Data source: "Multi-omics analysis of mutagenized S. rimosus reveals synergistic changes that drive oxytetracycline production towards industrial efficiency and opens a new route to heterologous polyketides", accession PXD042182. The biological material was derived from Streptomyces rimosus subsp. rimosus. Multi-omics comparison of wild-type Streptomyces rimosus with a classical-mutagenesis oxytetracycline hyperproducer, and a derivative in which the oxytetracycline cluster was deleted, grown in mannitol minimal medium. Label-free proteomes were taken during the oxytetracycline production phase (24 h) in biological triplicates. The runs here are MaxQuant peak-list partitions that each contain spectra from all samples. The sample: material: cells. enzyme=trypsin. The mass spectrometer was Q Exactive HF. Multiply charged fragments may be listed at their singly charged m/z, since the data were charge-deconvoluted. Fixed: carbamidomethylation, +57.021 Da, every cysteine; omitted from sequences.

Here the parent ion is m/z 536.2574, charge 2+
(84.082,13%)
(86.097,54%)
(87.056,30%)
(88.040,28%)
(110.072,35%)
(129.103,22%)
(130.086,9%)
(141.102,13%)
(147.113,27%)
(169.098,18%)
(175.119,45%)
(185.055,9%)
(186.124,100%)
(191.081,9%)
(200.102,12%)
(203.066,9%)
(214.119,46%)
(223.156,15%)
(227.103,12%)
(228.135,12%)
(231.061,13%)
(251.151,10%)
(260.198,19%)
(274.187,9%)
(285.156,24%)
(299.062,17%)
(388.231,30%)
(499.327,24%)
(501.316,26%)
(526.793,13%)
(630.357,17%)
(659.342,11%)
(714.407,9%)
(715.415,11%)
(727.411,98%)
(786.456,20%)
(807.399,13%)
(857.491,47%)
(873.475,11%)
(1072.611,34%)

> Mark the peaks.
imm. L/I: 86.097
imm. N: 87.056
a(1): 88.040
y(1): 175.119
a(2): 203.066
internal AAA: 214.119
b(2): 231.061
y(4): 388.231
y(5): 501.316
y(6): 630.357
y(7): 727.411

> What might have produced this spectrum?
DDNPELAAAR
Probability: 0.99

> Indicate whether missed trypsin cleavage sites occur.
No.

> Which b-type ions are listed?
b2.

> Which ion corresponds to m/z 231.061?
Identity of m/z 231.061: b(2) - the first 2 residues (DD), charge 1+.